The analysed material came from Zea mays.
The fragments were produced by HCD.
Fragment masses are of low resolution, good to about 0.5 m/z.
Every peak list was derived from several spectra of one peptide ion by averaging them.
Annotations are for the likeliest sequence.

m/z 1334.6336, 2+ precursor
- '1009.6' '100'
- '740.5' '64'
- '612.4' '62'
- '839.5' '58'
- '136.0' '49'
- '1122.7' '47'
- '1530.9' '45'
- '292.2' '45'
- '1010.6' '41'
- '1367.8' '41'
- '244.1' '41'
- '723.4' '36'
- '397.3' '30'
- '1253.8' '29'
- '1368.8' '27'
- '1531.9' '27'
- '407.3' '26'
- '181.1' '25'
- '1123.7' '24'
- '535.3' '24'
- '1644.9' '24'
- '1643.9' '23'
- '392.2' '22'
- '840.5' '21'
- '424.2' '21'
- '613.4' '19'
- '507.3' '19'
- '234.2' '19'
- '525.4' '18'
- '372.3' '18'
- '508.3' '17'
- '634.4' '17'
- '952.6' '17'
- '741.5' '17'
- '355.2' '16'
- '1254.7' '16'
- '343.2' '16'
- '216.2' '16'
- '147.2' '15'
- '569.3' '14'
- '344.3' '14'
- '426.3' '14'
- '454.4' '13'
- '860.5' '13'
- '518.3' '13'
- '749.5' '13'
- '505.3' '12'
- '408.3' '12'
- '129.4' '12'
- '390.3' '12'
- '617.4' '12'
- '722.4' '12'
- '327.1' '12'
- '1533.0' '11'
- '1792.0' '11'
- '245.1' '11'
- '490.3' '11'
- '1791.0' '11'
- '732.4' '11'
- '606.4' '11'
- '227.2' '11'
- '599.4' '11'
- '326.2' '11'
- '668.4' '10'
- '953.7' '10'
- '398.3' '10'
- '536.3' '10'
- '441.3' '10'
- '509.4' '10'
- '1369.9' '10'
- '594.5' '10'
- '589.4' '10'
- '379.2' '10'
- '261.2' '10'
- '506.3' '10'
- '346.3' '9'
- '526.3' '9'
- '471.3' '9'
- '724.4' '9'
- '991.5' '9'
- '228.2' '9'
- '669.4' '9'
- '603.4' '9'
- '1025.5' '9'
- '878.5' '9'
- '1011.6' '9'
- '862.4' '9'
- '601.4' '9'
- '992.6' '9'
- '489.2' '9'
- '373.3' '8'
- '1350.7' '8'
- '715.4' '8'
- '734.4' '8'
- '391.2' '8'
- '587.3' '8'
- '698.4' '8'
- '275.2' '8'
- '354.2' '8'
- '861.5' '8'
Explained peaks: [(147.2, "y1+"), (234.2, "y2+"), (275.2, "b2-NH3+"), (292.2, "b2+"), (379.2, "a3+"), (390.3, "b3-NH3+"), (397.3, "y3+"), (398.3, "y3+ M+1"), (407.3, "b3+"), (507.3, "a4+ or y4-H2O+"), (518.3, "b4-NH3+"), (525.4, "y4+"), (535.3, "b4+"), (536.3, "b4+ M+1"), (606.4, "a5+"), (612.4, "y5+"), (613.4, "y5+ M+1"), (617.4, "b5-NH3+"), (634.4, "b5+"), (722.4, "y6-H2O+"), (723.4, "y6-NH3+"), (724.4, "y6-NH3+ M+1"), (732.4, "b6-NH3+"), (740.5, "y6+"), (741.5, "y6+ M+1"), (749.5, "b6+"), (839.5, "y7+"), (840.5, "y7+ M+1"), (860.5, "b7-H2O+"), (878.5, "b7+"), (952.6, "y8+"), (953.7, "y8+ M+1"), (1009.6, "y9+"), (1010.6, "y9+ M+1"), (1025.5, "b8+"), (1122.7, "y10+"), (1123.7, "y10+ M+1"), (1253.8, "y11+"), (1254.7, "y11+ M+1"), (1350.7, "y12-NH3+"), (1367.8, "y12+"), (1368.8, "y12+ M+1"), (1530.9, "y13+"), (1531.9, "y13+ M+1"), (1643.9, "y14+"), (1644.9, "y14+ M+1"), (1791.0, "y15+"), (1792.0, "y15+ M+1")]
Best candidate: YQDQVDEFLYNMLGLVQSQYSK (0.99)
Modified residues: none | Monoisotopic mass: 2667.2527 Da | Cleavages seen: 20 of 21 | Residues the ladder does not order: Y1-Q2